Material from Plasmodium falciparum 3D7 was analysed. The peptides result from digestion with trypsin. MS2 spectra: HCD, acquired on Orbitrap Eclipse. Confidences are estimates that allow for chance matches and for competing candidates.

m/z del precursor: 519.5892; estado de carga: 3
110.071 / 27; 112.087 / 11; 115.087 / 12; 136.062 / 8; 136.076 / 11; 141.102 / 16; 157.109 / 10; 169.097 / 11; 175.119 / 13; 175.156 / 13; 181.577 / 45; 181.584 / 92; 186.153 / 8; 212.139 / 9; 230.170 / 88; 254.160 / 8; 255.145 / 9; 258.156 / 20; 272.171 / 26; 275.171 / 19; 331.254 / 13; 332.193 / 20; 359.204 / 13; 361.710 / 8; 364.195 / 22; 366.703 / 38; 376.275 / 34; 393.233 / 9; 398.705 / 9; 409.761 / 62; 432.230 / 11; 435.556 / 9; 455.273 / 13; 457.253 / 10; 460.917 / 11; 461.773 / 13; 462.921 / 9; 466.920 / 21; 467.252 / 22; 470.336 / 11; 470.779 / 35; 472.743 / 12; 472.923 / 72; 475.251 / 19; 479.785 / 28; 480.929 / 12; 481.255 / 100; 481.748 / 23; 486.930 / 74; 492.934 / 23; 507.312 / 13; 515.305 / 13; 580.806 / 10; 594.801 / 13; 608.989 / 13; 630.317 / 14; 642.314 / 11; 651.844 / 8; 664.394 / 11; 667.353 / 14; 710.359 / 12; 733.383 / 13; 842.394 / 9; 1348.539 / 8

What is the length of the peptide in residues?
Number of residues: 10.

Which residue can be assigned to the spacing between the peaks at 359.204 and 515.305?
Between the peaks lies a gap of 156.101, matching arginine (R), for which the residue mass is 156.101.

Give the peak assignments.
y1 = 175.119, y2 = 272.171, y3 = 359.204, y4 = 515.305, y4(2+) = 258.156, y6(2+) = 364.195, b1 = 393.233, b2(2+) = 275.171, b3(2+) = 332.193, y1-H2O = 157.109, y2-H2O = 254.160, y2-NH3 = 255.145, y6-NH3 = 710.359, y7-H3PO4(2+) = 398.705, b4-H3PO4(2+) = 366.703, b6-H3PO4(2+) = 472.743, prec-H3PO4(3+) = 486.930, immonium R-NH3 = 112.087, immonium Y = 136.076, whole tag = 230.170

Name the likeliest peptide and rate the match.
(+229.16)-YRNS(+79.97)PDRSPR (confidence 0.99)

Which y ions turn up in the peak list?
y1, y2, y3, y4 and y6.

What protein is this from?
Transformer-2 protein homolog beta, putative (PF3D7_1002400.1, Q8IK12), residues 235 to 244 (shared; other genes: 1).

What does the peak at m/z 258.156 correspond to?
Assignment for m/z 258.156: y4(2+), i.e. the last 4 residues (RSPR), charge 2+.

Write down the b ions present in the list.
b1, b2 and b3.